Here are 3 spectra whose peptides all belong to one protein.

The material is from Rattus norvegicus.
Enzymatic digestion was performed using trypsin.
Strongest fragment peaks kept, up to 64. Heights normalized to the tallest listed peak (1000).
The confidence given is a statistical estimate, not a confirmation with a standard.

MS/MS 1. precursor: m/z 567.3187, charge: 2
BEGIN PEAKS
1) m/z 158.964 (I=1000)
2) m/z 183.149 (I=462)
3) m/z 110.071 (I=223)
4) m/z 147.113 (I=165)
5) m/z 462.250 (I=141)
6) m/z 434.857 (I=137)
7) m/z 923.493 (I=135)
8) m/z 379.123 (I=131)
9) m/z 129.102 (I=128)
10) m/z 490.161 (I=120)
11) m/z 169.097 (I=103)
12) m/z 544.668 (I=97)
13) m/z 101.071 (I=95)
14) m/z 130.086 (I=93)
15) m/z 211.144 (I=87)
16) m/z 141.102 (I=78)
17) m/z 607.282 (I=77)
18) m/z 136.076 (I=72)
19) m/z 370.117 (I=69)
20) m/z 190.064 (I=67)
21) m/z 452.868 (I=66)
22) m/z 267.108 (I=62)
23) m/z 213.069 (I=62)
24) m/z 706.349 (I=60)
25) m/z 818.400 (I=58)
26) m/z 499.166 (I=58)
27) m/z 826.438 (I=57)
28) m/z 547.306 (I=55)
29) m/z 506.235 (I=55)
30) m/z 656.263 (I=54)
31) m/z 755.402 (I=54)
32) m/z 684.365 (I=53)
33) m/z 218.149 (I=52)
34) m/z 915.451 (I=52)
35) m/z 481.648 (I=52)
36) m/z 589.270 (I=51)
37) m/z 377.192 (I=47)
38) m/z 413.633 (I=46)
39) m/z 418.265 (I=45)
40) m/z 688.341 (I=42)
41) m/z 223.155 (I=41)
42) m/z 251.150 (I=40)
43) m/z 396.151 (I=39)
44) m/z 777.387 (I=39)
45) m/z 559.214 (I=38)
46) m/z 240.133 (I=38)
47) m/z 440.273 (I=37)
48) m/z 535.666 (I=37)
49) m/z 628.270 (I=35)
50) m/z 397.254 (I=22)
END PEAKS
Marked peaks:
y1 +K: 147.11
y2 +A: 218.15
y4 +TV: 418.27
y5 +E: 547.31
y6 +H: 684.37
y7 +A: 755.40
y8 +A: 826.44
y9 +P: 923.49
y9++: 462.25
b2 +PL: 211.14
y1-H2O: 129.10
y1-NH3: 130.09
a2: 183.15
internal PAA: 240.13
internal PAAH: 377.19
internal PAAHE: 506.24
internal PAAHET: 607.28
H immonium: 110.07
Plausible peptides:
1. PLPAAHETVAK: 99%

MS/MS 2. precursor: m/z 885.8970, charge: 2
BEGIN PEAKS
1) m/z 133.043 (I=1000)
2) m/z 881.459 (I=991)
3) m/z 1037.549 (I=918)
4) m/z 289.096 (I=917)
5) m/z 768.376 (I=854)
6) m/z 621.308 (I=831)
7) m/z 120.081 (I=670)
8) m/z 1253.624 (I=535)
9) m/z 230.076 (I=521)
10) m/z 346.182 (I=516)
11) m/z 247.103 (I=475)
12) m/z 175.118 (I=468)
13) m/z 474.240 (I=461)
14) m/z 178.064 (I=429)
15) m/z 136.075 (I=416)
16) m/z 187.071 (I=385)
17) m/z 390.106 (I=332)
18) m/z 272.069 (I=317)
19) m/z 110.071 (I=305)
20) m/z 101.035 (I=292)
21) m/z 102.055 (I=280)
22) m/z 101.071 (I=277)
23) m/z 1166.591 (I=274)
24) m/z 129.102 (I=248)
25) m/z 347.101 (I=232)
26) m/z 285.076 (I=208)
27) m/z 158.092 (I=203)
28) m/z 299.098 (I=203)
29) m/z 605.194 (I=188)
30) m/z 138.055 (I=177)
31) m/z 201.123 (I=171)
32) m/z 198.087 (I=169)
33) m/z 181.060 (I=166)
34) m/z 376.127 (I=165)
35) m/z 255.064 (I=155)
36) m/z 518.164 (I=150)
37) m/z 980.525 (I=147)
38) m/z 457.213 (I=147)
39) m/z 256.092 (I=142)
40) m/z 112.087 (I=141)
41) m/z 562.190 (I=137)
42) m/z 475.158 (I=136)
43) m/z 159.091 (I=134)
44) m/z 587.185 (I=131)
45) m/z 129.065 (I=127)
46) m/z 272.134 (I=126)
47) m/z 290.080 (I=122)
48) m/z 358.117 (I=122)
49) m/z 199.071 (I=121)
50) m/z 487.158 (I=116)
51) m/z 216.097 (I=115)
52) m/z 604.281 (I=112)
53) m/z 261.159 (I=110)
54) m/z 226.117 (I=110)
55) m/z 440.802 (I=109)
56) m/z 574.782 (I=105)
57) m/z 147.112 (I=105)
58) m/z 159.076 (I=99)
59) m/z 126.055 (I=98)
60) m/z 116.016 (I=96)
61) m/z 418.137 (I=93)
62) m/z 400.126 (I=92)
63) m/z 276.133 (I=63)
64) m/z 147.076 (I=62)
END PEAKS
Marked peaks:
y1 +R: 175.12
y3 +GN: 346.18
y4 +Q: 474.24
y5 +F: 621.31
y6 +F: 768.38
y7 +L: 881.46
y8 +V: 980.53
y9 +G: 1037.55
y10 +E: 1166.59
y11 +S: 1253.62
b1 +(+43.01)-G: 101.04
b2 +E: 230.08
b3 +C(+57.02): 390.11
b4 +Q: 518.16
b5 +S: 605.19
y1-NH3: 158.09
y2-NH3: 272.13
y4-NH3: 457.21
y5-NH3: 604.28
b5-H2O: 587.19
internal EG-CO: 159.08
internal EG: 187.07
internal QS-H2O: 198.09
internal QS: 216.10
internal LF: 261.16
internal EC(+57.02)-H2O: 272.07
internal FQ: 276.13
internal C(+57.02)Q: 289.10
internal EC(+57.02): 290.08
internal C(+57.02)QS-H2O: 358.12
internal C(+57.02)QS: 376.13
internal EC(+57.02)Q-H2O: 400.13
internal EC(+57.02)Q: 418.14
Q immonium: 101.07
E immonium: 102.06
R-NH3 immonium: 112.09
F immonium: 120.08
C(cam) immonium: 133.04
Plausible peptides:
1. (+43.01)-GEC(+57.02)QSEGVLFFQGNR: 85%

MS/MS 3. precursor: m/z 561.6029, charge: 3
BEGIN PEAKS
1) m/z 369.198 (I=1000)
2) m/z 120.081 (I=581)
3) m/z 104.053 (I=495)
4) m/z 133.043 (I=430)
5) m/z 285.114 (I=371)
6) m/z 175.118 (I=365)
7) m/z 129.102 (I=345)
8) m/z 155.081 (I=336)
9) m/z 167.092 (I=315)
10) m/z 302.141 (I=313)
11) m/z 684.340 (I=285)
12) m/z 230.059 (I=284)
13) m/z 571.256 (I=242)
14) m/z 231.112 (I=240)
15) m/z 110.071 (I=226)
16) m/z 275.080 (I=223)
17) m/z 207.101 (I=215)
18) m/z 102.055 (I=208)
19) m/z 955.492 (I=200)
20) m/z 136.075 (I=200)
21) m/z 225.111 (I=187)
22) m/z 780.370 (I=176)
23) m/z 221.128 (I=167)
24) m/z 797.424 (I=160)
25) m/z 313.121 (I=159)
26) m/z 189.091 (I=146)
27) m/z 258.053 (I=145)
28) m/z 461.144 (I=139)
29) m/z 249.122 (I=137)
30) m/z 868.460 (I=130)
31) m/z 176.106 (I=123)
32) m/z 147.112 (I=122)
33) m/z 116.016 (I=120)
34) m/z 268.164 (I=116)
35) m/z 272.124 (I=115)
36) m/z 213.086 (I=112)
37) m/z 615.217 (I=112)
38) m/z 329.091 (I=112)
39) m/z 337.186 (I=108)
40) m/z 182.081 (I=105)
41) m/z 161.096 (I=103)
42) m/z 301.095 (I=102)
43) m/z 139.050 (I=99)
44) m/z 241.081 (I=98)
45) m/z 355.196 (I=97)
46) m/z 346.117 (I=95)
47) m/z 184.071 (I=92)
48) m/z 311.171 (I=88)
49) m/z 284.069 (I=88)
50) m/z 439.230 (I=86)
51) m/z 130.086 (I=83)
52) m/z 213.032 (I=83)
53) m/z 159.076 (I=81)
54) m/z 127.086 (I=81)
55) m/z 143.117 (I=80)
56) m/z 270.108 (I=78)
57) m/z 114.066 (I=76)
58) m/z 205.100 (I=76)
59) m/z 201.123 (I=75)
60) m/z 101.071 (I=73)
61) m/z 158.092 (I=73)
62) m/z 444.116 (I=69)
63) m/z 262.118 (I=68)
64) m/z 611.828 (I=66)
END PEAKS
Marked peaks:
y1 +R: 175.12
y2 +H(+57.02): 369.20
y4 +SD: 571.26
y5 +L: 684.34
y6 +L: 797.42
y7 +A: 868.46
y8 +S: 955.49
y11++ +PGL: 611.83
b2 +C(+57.02)N: 275.08
b3 +A: 346.12
b4 +D: 461.14
b6 +PG: 615.22
y1-NH3: 158.09
b2-NH3: 258.05
b3-NH3: 329.09
b4-NH3: 444.12
a1: 133.04
internal PGL: 268.16
internal DPG: 270.11
internal PGLS: 355.20
H immonium: 110.07
Plausible peptides:
1. C(+57.02)NADPGLSALLSDH(+57.02)R: 90%

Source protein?
Hemopexin (Hpx, P20059).

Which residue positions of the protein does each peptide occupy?
PLPAAHETVAK (25-35), GECQSEGVLFFQGNR (151-165), CNADPGLSALLSDHR (255-269).

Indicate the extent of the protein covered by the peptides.
A total of 41 of 460 residues (9%).